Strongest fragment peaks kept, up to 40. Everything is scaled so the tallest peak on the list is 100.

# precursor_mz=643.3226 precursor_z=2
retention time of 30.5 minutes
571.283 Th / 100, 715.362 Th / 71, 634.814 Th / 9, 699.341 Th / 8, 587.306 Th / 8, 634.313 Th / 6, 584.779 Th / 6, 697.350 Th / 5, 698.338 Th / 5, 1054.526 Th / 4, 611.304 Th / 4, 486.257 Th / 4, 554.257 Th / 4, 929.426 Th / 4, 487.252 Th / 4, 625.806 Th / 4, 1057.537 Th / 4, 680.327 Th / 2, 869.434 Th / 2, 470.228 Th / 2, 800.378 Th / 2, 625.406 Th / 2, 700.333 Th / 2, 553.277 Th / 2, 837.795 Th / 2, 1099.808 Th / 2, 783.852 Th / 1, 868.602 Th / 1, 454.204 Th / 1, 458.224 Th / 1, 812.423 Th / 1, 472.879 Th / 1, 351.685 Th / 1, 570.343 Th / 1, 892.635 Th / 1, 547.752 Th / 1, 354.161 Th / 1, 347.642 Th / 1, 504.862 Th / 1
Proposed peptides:
1) VEKETQPGGQNV [99%]
PTMs: none
Error: -0.3 ppm
Share of listed intensity explained: 88%
Backbone bonds with an ion: 9 of 11
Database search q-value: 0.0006
Taxon: Homo sapiens
Residues whose order the peaks leave open: V1-E2, G9-Q10
Ions assigned: 571.283 is y6, 715.362 is b6, 634.814 is p-17^2, 699.341 is y7, 587.306 is b5, 634.313 is p-18^2, 584.779 is b11^2, 697.350 is b6-18, 698.338 is b6-17, 1054.526 is b10, 486.257 is b4, 554.257 is y6-17, 929.426 is y9, 487.252 is int. KETQ, 1057.537 is y10, 869.434 is b8, 800.378 is y8, 454.204 is int. PGGQN, 812.423 is b7

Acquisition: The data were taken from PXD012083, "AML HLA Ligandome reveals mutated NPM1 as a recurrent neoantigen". The biological source of the sample is Homo sapiens. Recorded for this sample: material: peripheral blood mononuclear cells; clinical group: acute myeloid leukemia; extract: HLA-bound peptides (immunoprecipitation). Digestion enzyme: none used. These are CID spectra.